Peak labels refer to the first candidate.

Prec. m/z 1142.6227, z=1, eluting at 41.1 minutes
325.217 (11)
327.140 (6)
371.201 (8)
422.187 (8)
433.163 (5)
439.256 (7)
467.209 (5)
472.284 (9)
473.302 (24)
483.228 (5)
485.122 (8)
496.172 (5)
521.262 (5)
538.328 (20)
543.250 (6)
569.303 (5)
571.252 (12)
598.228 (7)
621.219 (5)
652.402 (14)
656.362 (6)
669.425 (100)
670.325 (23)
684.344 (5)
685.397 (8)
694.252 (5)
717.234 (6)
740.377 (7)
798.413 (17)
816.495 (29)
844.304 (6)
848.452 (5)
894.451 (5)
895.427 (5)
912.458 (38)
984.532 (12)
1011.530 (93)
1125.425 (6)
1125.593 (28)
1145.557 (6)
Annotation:
mz,ion
473.302,y_4
669.425,y_6 +PV
816.495,y_7 +F
327.140,b_2 +YY
571.252,b_4 +FP
670.325,b_5 +V
798.413,b_6 +K
912.458,b_7 +N
1011.530,b_8 +V
652.402,y_6-17
894.451,b_7-18
895.427,b_7-17
543.250,a_4
1125.593,parent-17
325.217,internal-PVK
472.284,internal-FPVK
538.328,internal-PVKNV
Candidate sequences:
- YYFPVKNVI (confident, 99%)
Mods: none
Mass error: -1.5 ppm
Matched intensity: 75%
Taxon: Homo sapiens
Residues the ladder does not order: none

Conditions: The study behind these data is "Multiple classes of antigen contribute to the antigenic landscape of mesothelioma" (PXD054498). Taxonomy: Homo sapiens. Conditions of this sample: material: pleural effusion cells; clinical group: epithelioid malignant pleural mesothelioma; extract: HLA class I peptides (W6/32 immunoprecipitation). No protease was used to prepare these peptides. Measurements were performed with Bruker Daltonics timsTOF series as the instrument.